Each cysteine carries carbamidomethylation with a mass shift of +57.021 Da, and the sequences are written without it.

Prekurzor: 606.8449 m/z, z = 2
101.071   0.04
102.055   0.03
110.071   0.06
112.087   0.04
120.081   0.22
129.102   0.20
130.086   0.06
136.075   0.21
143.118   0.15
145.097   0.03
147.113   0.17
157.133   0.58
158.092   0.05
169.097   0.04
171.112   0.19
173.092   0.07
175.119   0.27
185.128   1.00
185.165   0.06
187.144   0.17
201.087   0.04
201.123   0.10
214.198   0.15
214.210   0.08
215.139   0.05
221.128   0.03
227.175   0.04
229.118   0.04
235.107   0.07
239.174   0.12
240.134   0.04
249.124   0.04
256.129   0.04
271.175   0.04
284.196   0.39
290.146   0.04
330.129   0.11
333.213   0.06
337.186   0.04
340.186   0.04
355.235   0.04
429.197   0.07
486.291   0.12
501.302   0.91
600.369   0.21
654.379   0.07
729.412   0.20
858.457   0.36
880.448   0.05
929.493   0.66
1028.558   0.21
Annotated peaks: 147.113 (y1 +K), 333.213 (y3 +SV), 501.302 (y5 +PA), 600.369 (y6 +V), 729.412 (y7 +E), 858.457 (y8 +E), 929.493 (y9 +A), 1028.558 (y10 +V), 185.128 (b2 +AL), 284.196 (b3 +V), 355.235 (b4 +A), 129.102 (y1-H2O), 130.086 (y1-NH3), 157.133 (a2), 143.118 (int. VA-CO), 169.097 (int. PA), 171.112 (int. VA), 173.092 (int. AE-CO), 201.087 (int. AE), 201.123 (int. EV-CO), 229.118 (int. EV), 256.129 (int. PAS), 330.129 (int. AEE), 429.197 (int. VAEE), 102.055 (imm(E))
Proposed sequence: ALVAEEVPASVK (99%)
PTMs: none
Calculated mass: 1211.6762 Da
Mass error: -0.7 ppm
Intensity explained: 73%
Bond coverage: 8 of 11
Precursor neutral mass: 1211.675 Da

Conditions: Digestion: trypsin. What were the spectra measured on? Q Exactive HF.